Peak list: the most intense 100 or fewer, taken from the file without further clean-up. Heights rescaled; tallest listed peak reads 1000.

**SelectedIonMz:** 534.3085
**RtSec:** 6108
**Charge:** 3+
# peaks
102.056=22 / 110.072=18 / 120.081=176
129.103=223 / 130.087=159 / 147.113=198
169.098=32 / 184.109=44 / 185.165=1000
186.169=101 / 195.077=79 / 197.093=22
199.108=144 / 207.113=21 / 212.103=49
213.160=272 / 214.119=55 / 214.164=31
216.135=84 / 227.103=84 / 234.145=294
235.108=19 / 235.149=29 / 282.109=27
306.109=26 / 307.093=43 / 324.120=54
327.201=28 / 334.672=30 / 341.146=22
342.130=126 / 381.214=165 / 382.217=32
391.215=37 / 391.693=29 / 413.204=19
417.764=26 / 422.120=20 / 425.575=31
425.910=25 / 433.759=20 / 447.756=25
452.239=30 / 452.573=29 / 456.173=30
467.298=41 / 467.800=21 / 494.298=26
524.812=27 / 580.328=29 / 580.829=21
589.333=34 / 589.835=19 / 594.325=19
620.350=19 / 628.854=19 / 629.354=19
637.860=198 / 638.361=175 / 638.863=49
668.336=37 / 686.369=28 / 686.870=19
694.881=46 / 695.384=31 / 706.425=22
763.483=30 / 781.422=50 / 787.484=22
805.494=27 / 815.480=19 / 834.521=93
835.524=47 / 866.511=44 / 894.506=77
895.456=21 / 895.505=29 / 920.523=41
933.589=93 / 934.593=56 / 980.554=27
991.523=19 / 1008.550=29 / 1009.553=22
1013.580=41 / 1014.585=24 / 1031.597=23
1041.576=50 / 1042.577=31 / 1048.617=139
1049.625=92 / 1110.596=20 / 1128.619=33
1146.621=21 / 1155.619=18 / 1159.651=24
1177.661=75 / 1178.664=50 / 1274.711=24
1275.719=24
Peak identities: 102.056 [imm(E)], 120.081 [imm(F)], 129.103 [y1-H2O], 130.087 [y1-NH3], 147.113 [y1], 184.109 [internal NP-CO], 185.165 [a2], 186.169 [a2 isotope], 199.108 [internal PE-CO], 207.113 [internal FS-CO], 212.103 [internal NP], 213.160 [b2], 214.119 [internal VN], 214.164 [b2 isotope], 216.135 [y2-H2O], 227.103 [internal PE], 234.145 [y2], 235.108 [internal FS], 235.149 [y2 isotope], 324.120 [internal PED-H2O], 327.201 [b3], 341.146 [internal NPE], 342.130 [internal PED], 381.214 [y3], 382.217 [y3 isotope], 417.764 [y7++], 425.575 [y11+++], 425.910 [y11+++ isotope], 456.173 [internal NPED], 467.298 [y8++], 467.800 [y8++ isotope], 494.298 [y4], 524.812 [y9++], 580.328 [y10-H2O++], 580.829 [y10-H2O++ isotope], 589.333 [y10++], 589.835 [y10++ isotope], 628.854 [y11-H2O++], 629.354 [y11-H2O++ isotope], 637.860 [y11++], 638.361 [y11++ isotope], 638.863 [y11++ 2nd isotope], 668.336 [internal PEDVAR], 686.369 [y12-NH3++], 686.870 [y12-NH3++ isotope], 694.881 [y12++], 695.384 [y12++ isotope], 763.483 [y6], 834.521 [y7], 835.524 [y7 isotope], 933.589 [y8], 934.593 [y8 isotope], 1031.597 [y9-NH3], 1048.617 [y9], 1049.625 [y9 isotope], 1159.651 [y10-H2O], 1177.661 [y10], 1178.664 [y10 isotope], 1274.711 [y11], 1275.719 [y11 isotope]
Top candidate: LVNPEDVARLIFSK
Estimated confidence: near certain
Modifications: none
Chemical formula: C73H121N19O21
Calculated monoisotopic mass: 1599.8984 Da
Precursor mass error: +3.3 ppm
Matched intensity: 81%
Precursor neutral mass: 1599.904 Da
Stretches of unproven order: L1-V2, R9-L10

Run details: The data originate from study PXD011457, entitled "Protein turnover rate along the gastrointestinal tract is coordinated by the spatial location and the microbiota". This one is from Mus musculus. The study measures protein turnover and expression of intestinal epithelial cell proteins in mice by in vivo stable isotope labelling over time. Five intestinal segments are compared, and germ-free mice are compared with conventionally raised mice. Recorded for this sample: fraction: SAX fraction pH 3. Proteolytic enzyme: trypsin. Ions fragmented via HCD.